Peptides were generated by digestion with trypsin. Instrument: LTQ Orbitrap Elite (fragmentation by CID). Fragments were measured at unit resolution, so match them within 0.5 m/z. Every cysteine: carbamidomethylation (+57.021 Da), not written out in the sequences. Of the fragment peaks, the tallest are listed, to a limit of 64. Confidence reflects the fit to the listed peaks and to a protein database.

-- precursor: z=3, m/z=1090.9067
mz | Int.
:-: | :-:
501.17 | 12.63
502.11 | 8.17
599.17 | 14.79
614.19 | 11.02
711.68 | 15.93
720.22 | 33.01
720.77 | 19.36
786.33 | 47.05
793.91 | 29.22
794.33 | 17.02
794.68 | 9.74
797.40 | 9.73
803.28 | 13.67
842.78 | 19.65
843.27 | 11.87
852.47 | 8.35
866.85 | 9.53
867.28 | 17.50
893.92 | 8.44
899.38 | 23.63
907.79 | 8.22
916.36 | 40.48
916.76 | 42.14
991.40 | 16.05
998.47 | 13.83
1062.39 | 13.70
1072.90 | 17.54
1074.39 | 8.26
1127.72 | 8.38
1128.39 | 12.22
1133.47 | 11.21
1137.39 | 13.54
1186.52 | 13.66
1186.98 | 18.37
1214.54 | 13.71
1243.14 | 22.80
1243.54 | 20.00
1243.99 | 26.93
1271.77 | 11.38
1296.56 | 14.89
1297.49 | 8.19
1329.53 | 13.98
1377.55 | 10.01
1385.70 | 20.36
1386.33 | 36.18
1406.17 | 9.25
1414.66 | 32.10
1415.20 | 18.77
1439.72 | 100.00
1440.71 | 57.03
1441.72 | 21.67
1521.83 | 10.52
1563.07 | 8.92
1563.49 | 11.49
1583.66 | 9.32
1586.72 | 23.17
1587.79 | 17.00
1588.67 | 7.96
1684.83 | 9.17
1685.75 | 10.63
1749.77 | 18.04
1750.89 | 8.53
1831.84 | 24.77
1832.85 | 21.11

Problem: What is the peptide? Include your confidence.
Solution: VVHIGYQPATVEQVYFPQSEVIGDIGPSLK (prob. 99%)

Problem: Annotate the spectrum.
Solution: 1439.72 y_14 | 1440.71 y_14 isotope | 786.33 y_8 | 916.76 b_16++ | 720.22 y_14++ | 1414.66 b_26++ | 793.91 y_15++ | 1831.84 b_16 | 899.38 y_9 | 1586.72 y_15 | 1243.14 b_22++ | 1832.85 b_16 isotope | 1385.70 b_25++ | 842.78 b_15++ | 1186.98 b_21++ | 1749.77 y_16 | 1072.90 b_19++ | 1587.79 y_15 isotope | 1329.53 b_24++ | 998.47 y_10 | 1214.54 y_12 | 501.17 y_5 | 1271.77 b_23++ | 614.19 y_6 | 1685.75 b_15 isotope | 1521.83 b_14 | 797.40 b_7 | 1684.83 b_15 | 1563.07 b_29++ | 1750.89 y_16 isotope

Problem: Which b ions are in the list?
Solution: b7, b14, b15, b16, b19, b21, b22, b23, b24, b25, b26 and b29.

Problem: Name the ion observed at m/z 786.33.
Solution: The ion y_8 accounts for m/z 786.33: the last 8 residues (GDIGPSLK), charge 1+.

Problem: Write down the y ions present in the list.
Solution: y5, y6, y8, y9, y10, y12, y14, y15 and y16.

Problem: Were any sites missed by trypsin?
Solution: No.